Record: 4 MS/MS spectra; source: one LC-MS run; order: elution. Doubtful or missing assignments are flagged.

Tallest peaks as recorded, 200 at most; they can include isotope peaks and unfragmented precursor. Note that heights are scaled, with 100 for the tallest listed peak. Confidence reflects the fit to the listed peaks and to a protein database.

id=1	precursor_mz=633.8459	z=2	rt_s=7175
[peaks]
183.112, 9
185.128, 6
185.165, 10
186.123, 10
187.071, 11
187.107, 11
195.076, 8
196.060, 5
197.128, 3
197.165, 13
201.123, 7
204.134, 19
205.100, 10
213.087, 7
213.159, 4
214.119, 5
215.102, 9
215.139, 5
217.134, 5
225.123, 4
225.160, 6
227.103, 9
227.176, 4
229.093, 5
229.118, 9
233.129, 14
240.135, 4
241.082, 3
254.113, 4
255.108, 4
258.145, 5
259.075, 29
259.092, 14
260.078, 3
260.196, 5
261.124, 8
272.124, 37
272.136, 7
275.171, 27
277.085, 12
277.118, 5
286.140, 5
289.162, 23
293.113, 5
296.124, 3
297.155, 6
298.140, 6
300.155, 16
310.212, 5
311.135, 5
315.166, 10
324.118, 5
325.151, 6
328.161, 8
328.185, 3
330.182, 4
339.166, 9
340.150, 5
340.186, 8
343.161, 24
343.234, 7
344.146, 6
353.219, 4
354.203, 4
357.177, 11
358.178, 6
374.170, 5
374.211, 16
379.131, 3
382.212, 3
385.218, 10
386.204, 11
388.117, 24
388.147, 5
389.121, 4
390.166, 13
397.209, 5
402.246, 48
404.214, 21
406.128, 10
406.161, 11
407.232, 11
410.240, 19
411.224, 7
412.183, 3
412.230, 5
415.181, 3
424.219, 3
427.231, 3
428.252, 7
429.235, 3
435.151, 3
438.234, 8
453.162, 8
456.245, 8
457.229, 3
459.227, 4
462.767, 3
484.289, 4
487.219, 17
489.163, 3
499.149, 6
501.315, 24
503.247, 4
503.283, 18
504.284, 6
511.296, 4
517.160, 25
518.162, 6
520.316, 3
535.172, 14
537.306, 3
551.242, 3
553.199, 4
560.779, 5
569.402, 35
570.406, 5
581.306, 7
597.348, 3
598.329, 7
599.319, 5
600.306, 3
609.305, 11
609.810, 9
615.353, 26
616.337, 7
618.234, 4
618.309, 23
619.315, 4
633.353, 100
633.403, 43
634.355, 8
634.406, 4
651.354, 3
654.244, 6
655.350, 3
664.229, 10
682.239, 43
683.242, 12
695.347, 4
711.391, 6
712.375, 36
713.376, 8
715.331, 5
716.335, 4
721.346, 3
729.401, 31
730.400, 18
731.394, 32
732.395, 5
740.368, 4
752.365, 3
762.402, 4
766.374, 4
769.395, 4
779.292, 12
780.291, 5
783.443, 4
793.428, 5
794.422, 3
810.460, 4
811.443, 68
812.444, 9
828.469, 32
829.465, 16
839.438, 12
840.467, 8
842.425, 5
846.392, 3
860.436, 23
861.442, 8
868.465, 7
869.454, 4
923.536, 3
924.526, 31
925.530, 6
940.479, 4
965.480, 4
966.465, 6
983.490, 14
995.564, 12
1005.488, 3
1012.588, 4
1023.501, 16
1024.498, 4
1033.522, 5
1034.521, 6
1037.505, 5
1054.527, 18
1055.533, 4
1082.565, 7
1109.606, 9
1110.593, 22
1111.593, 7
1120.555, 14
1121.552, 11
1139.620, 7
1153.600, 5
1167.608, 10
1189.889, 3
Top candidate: GVDALVN(-nh3)NVINR [0.35]; GVDALVNN(-nh3)VINR [0.20]
Peaks accounted for (best match): 811.44 [y7]; 402.25 [y3]; 272.12 [b3]; 712.38 [y6]; 924.53 [y8]; 615.35 [y5]; 501.32 [y4]; 343.16 [b4]; 289.16 [y2]; 1110.59 [y10]; 300.16 [internal-DAL]; 995.56 [y9]; 385.22 [y3-NH3]; 315.17 [a4]; 812.44 [y7 13C]; 456.25 [b5]; 438.23 [b5-H2O]; 713.38 [y6 13C]; 428.25 [a5]; 272.14 [y2-NH3]; 598.33 [y5-NH3]; 1111.59 [y10 13C]; 925.53 [y8 13C]; 325.15 [b4-H2O]; 286.14 [internal-VDA]; 311.14 [internal-VN(-nh3)N]; 484.29 [y4-NH3]; 766.37 [b8]; 254.11 [b3-H2O]; 695.35 [y6-NH3]; 537.31 [b6-H2O]; 462.77 [y8²⁺]; 424.22 [internal-LVN(-nh3)N]

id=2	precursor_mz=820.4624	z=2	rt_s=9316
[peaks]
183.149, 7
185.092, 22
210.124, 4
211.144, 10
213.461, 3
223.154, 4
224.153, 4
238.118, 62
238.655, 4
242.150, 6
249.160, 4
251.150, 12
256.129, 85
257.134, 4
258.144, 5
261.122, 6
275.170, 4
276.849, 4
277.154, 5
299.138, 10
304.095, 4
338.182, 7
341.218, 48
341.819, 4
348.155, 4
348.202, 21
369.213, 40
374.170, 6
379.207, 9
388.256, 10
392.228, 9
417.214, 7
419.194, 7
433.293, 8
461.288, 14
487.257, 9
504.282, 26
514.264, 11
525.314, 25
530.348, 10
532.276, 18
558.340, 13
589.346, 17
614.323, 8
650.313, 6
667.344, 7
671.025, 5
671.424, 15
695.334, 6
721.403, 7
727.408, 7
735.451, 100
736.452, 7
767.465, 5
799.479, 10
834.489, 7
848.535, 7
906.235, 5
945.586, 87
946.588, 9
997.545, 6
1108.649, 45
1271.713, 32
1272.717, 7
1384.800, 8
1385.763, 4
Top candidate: PSAIYYPIPLHLQK [0.99]
Peaks accounted for: 735.45 [y6]; 945.59 [y8]; 256.13 [b3]; 238.12 [b3-H2O]; 341.22 [a4]; 1108.65 [y9]; 369.21 [b4]; 1271.71 [y10]; 504.28 [a5]; 525.31 [y4]; 185.09 [b2]; 348.20 [internal-PLH]; 532.28 [b5]; 589.35 [internal-PLHLQ]; 671.42 [internal-PIPLHL]; 461.29 [internal-IPLH]; 558.34 [internal-PIPLH]; 251.15 [internal-LH]; 514.26 [b5-H2O]; 388.26 [y3]; 211.14 [internal-PI]; 946.59 [y8 13C]; 379.21 [internal-HLQ]; 1384.80 [y11]; 848.54 [y7]; 667.34 [a6]; 736.45 [y6 13C]; 1272.72 [y10 13C]; 183.15 [internal-PI-CO]; 695.33 [b6]; 261.12 [internal-YP]; 242.15 [internal-LQ]; 258.14 [y2-NH3]; 277.15 [internal-IY]; 275.17 [y2]; 223.15 [internal-LH-CO]; 249.16 [internal-IY-CO]; 257.13 [b3 13C]

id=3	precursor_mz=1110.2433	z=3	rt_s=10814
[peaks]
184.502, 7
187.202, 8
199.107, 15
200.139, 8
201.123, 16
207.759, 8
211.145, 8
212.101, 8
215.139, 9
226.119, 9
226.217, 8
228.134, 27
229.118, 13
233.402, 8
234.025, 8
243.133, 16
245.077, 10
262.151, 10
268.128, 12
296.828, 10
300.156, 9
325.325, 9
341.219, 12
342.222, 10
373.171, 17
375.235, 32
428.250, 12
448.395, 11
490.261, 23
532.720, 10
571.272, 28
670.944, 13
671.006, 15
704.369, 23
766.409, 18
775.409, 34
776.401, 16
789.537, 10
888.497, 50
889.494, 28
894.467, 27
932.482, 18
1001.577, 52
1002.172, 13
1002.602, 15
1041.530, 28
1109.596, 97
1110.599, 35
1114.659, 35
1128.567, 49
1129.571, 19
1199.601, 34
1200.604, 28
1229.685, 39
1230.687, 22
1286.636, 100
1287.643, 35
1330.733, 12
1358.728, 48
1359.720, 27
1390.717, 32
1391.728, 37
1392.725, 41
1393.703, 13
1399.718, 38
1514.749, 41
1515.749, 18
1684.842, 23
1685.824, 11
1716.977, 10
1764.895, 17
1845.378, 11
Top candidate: ALVHGPEALLLDEPTSGLDISASFQYLDTVR at M+1 [0.99]
Peaks accounted for: 1286.64 [y11]; 1001.58 [b10]; 888.50 [b9]; 1128.57 [y9]; 1358.73 [b13]; 1514.75 [y13]; 1229.69 [b12]; 1399.72 [y12]; 1114.66 [b11]; 1287.64 [y11 13C]; 775.41 [b8]; 1199.60 [y10]; 375.24 [y3]; 889.49 [b9 13C]; 571.27 [internal-PTSGLD]; 1041.53 [y8]; 1200.60 [y10 13C]; 894.47 [y7]; 1359.72 [b13 13C]; 704.37 [b7]; 490.26 [y4]; 1684.84 [y15]; 1230.69 [b12 13C]; 1129.57 [y9 13C]; 766.41 [y6]; 1515.75 [y13 13C]; 373.17 [internal-SGLD]; 201.12 [internal-IS]; 199.11 [internal-PT]; 229.12 [internal-LD]; 1330.73 [a13]; 245.08 [internal-DE]

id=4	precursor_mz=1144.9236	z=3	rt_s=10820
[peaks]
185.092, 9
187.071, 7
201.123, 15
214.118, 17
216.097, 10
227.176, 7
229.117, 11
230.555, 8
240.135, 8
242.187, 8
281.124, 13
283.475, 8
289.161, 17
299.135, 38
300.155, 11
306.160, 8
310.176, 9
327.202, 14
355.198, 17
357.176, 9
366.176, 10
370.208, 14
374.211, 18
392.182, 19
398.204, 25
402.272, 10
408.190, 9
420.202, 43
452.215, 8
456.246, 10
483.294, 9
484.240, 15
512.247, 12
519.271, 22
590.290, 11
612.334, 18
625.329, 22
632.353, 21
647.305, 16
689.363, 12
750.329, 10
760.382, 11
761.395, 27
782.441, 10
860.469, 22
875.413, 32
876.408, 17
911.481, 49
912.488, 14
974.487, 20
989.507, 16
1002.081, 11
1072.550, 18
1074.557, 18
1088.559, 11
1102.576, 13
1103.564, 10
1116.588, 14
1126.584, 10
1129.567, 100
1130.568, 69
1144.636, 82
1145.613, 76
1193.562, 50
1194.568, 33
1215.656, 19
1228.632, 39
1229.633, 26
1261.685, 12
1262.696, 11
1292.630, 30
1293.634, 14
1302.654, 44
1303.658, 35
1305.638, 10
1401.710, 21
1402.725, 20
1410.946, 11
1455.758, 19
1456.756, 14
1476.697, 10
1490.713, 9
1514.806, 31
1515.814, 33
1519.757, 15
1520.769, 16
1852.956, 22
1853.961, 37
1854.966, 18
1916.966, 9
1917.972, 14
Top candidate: DAIKPSGLEYLDVLPSNVNLVGM(ox)EVELVNMR at M+2 [0.90]; DAIKPSGLEYLDVLPSN(deam)VNLVGM(ox)EVELVNMR at M+1 [0.10]
Peaks accounted for (best match): 1129.57 [y10-CH4SO]; 1130.57 [y10-CH4SO 13C]; 1193.56 [y10]; 911.48 [b9]; 1302.65 [b12]; 420.20 [y3]; 1228.63 [y11-CH4SO]; 299.14 [internal-PSN]; 1853.96 [y17-CH4SO 13C]; 1303.66 [b12 13C]; 1194.57 [y10 13C]; 1515.81 [b14 13C]; 1514.81 [b14]; 1292.63 [y11]; 761.40 [y6]; 1229.63 [y11-CH4SO 13C]; 398.20 [internal-PSNV]; 519.27 [y4]; 625.33 [internal-PSNVNL]; 860.47 [y7]; 1852.96 [y17-CH4SO]; 632.35 [y5]; 1455.76 [y13-CH4SO]; 392.18 [internal-YLD]; 1854.97 [y17-CH4SO 13C2]; 612.33 [b6]; 1072.55 [y9-CH4SO]; 355.20 [internal-PSGL]; 647.31 [internal-PSGLEY]; 1520.77 [y13 13C]; 989.51 [y8]; 1519.76 [y13]; 484.24 [internal-PSGLE]; 370.21 [internal-KPSG]; 327.20 [internal-VNL]; 1456.76 [y13-CH4SO 13C]; 912.49 [b9 13C]; 1293.63 [y11 13C]; 1917.97 [y17 13C]; 281.12 [internal-PSN-H2O]; 512.25 [internal-PSNVN]; 300.16 [b3]; 760.38 [y13²⁺]; 782.44 [b8]; 456.25 [b9²⁺]; 1916.97 [y17]; 306.16 [y2]; 187.07 [b2]

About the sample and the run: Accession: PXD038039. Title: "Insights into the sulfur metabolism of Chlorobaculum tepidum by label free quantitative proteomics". The sample was taken from Chlorobaculum tepidum TLS. Experimental condition: material: whole cell lysate; time: 20 hours post incubation. Cleaved with trypsin. Fragmented by HCD.